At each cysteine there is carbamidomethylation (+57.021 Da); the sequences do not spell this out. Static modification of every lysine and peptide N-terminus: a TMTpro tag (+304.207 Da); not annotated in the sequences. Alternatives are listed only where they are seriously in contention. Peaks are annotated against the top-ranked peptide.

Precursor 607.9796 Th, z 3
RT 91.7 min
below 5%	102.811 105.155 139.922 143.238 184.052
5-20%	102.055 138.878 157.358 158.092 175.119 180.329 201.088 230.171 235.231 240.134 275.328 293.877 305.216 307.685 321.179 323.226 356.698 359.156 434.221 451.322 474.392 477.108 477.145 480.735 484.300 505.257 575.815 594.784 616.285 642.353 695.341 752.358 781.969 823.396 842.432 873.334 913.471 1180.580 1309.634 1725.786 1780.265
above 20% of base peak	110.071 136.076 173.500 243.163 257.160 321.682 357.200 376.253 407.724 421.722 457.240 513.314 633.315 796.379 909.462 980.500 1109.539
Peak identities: 102.055 [immonium E] | 110.071 [immonium H] | 136.076 [immonium Y] | 158.092 [y1-NH3+] | 175.119 [y1+] | 201.088 [internal EA] | 257.160 [b2++] | 305.216 [whole tag] | 321.682 [b3++] | 357.200 [b4++] | 376.253 [b1+] | 421.722 [b5++] | 434.221 [y3+] | 457.240 [b6++] | 505.257 [y4+] | 513.314 [b2+] | 616.285 [y5-NH3+] | 633.315 [y5+] | 642.353 [b3+] | 796.379 [y6+] | 842.432 [b5+] | 909.462 [y7+] | 913.471 [b6+] | 980.500 [y8+] | 1109.539 [y9+] | 1180.580 [y10+] | 1309.634 [y11+]
Rank 1: AHEAEALYQACVR
Match confidence: 99%
Lower-ranked matches: -
Mods: only the fixed ones | Theoretical neutral mass: 1820.9164 Da | Error: +0.3 ppm | Explained intensity: 70% | Backbone bonds with an ion: 11 of 12 | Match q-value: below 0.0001

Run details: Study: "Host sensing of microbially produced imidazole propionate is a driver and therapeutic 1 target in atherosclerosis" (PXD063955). This sample is of Mus musculus origin. Digestion was done with trypsin. The instrument was Orbitrap Fusion, and the fragmentation method was HCD.